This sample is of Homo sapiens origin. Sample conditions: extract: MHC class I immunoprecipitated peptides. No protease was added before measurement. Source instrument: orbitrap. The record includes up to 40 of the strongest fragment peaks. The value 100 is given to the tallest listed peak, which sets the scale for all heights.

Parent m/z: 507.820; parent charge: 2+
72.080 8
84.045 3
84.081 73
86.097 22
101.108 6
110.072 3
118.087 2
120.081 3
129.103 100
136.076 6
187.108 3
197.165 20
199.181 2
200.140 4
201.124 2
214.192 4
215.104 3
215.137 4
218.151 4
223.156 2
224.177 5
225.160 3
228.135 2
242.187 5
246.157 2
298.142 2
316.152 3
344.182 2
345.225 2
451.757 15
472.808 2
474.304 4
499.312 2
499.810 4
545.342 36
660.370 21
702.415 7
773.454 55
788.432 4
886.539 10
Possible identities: {"KILDSLVRA": "99%"}
Modifications: none | Chemical formula: C45H83N13O13 | Bond coverage: 6 of 8 | Organism: Homo sapiens | Order taken from the database: S5-L6, R8-A9
Fragment ions: imm. V (72.080), imm. K-NH3 (84.081), imm. L/I (86.097), a1 (101.108), a2 (214.192), b2-H2O (224.177), b2-NH3 (225.160), b2 (242.187), y2 (246.157), LDS-H2O internal (298.142), LDS internal (316.152), y3 (345.225), parent-NH3++ (499.312), y5 (545.342), y6 (660.370), y7 (773.454), y8 (886.539)